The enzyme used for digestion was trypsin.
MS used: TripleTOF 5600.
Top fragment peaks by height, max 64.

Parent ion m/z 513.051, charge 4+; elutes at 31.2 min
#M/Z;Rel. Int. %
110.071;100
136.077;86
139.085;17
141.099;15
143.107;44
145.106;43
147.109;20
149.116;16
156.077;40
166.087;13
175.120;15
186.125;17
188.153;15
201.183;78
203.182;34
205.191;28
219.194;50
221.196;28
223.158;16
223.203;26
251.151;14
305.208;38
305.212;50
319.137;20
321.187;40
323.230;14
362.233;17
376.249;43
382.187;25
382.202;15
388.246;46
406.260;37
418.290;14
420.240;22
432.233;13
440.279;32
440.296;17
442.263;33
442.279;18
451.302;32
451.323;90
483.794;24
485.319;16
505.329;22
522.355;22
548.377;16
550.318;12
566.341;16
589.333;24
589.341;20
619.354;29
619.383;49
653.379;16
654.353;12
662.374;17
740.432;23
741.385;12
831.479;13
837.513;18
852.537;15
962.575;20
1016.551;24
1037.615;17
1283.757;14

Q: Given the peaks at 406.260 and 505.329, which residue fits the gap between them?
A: The step is 99.069; valine (V) has residue mass 99.068 and matches it.

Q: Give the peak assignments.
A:
  451.323 y1
  566.341 y2
  653.379 y3
  837.513 y5
  406.260 b1
  505.329 b2
  619.383 b3
  962.575 b6
  550.318 b7 2+
  1283.757 b9
  110.071 Imm-H

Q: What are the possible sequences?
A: (+304.21)-TVNVPFHLALSDK(+304.21)
Posterior probability: 99%
Also possible: none

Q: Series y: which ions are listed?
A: y1, y2, y3 and y5.

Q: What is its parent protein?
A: RAB3 GTPase activating non-catalytic protein subunit 2 (RAB3GAP2, A0ABI7W399), residues 534 to 546.

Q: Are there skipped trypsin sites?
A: None.